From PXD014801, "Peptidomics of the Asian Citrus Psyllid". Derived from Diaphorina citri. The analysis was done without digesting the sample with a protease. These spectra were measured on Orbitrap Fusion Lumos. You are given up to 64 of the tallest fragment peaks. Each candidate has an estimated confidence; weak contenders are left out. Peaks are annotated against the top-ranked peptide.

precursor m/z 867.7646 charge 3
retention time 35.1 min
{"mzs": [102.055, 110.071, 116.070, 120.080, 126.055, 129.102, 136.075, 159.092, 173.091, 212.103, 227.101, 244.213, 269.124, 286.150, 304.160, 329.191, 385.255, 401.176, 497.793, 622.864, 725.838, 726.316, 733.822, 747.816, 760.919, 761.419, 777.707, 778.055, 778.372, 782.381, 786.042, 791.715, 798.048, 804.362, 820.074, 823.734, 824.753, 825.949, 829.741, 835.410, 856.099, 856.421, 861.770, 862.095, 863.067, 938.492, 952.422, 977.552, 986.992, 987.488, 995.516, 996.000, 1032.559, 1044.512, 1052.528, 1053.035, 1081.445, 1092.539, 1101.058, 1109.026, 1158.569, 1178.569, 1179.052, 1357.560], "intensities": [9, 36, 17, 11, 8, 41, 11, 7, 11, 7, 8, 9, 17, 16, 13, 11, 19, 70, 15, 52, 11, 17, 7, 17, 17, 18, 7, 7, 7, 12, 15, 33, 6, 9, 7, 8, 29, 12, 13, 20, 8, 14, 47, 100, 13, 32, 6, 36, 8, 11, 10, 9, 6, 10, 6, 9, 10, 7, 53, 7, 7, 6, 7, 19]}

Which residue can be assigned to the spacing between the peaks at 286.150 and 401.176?
Between the peaks lies a gap of 115.026, matching aspartate (D), for which the residue mass is 115.027.

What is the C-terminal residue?
Proline (P)

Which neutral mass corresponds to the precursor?
2600.272 Da, from (m/z − 1.00728) × 3.

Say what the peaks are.
116.07 = y1 +P, 385.26 = y3 +RI, 497.79 = y8++, 622.86 = y10++ +HL, 760.92 = y12++ +FE, 938.49 = y15++ +PEE, 995.52 = y16++ +N, 1052.53 = y17++ +N, 1101.06 = y18++ +P, 1158.57 = y19++ +D, 824.75 = y20+++ +R, 286.15 = b2 +ER, 401.18 = b3 +D, 726.32 = b6 +PNN, 952.42 = b8 +PE, 1081.45 = b9 +E, 1357.56 = b11 +FE, 747.82 = b12++ +H, 804.36 = b13++ +L, 987.49 = b16++ +PRI, 1044.51 = b17++ +N, 1109.03 = b18++ +E, 977.55 = y8-NH3, 986.99 = y16-NH3++, 1092.54 = y18-NH3++, 269.12 = b2-NH3, 1178.57 = b19-NH3++, 102.06 = a1, 861.77 = precursor-H2O+++, 862.10 = precursor-NH3+++, 212.10 = int PN, 227.10 = int PE, 110.07 = immonium H, 120.08 = immonium F, 761.42 = y12++ isotope, 1053.04 = y17++ isotope

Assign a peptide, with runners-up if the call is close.
* ERDPNNPEEFEHLPRINERIP | 99%